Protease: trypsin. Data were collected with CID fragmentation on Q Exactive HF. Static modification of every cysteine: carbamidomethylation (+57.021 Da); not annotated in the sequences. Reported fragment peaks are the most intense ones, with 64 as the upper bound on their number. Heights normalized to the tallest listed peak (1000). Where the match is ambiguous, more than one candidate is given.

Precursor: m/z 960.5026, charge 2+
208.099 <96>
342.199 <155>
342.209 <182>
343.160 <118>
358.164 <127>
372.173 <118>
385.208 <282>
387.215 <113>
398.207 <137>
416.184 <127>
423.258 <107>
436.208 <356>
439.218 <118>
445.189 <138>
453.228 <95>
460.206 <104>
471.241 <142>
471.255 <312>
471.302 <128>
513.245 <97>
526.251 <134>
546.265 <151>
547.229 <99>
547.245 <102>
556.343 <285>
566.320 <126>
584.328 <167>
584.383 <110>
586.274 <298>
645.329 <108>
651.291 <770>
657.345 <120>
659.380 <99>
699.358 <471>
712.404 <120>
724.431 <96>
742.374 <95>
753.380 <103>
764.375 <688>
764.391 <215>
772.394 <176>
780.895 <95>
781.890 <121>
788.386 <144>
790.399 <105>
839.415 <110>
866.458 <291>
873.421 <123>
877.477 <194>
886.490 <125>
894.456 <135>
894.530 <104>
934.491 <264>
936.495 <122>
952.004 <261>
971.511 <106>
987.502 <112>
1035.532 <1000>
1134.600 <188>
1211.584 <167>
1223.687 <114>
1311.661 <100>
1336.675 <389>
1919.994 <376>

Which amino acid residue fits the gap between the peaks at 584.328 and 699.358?
Here the gap is 115.030, a match for aspartate (D) with its residue mass of 115.027.

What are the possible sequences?
1. LQ[+0.9840]VELDSVTGLLSQSDSK, probability 98%

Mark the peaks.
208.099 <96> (unknown)
342.199 <155> (b3)
342.209 <182> (unknown)
343.160 <118> (unknown)
358.164 <127> (unknown)
372.173 <118> (unknown)
385.208 <282> (unknown)
387.215 <113> (unknown)
398.207 <137> (unknown)
416.184 <127> (unknown)
423.258 <107> (unknown)
436.208 <356> (y4)
439.218 <118> (unknown)
445.189 <138> (unknown)
453.228 <95> (b4-H2O)
460.206 <104> (unknown)
471.241 <142> (b4)
471.255 <312> (unknown)
471.302 <128> (unknown)
513.245 <97> (unknown)
526.251 <134> (unknown)
546.265 <151> (unknown)
547.229 <99> (y5-NH3)
547.245 <102> (unknown)
556.343 <285> (unknown)
566.320 <126> (b5-H2O)
584.328 <167> (b5)
584.383 <110> (unknown)
586.274 <298> (unknown)
645.329 <108> (unknown)
651.291 <770> (y6)
657.345 <120> (unknown)
659.380 <99> (unknown)
699.358 <471> (b6)
712.404 <120> (unknown)
724.431 <96> (unknown)
742.374 <95> (unknown)
753.380 <103> (unknown)
764.375 <688> (y7)
764.391 <215> (unknown)
772.394 <176> (unknown)
780.895 <95> (y15-H2O^2)
781.890 <121> (unknown)
788.386 <144> (unknown)
790.399 <105> (unknown)
839.415 <110> (y16^2)
866.458 <291> (unknown)
873.421 <123> (unknown)
877.477 <194> (y8)
886.490 <125> (unknown)
894.456 <135> (unknown)
894.530 <104> (unknown)
934.491 <264> (y9)
936.495 <122> (unknown)
952.004 <261> (unknown)
971.511 <106> (unknown)
987.502 <112> (unknown)
1035.532 <1000> (y10)
1134.600 <188> (y11)
1211.584 <167> (unknown)
1223.687 <114> (unknown)
1311.661 <100> (unknown)
1336.675 <389> (y13)
1919.994 <376> (unknown)

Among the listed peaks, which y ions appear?
y4, y6, y7, y8, y9, y10, y11, y13 and y16.

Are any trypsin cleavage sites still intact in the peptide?
Missed cleavages: none.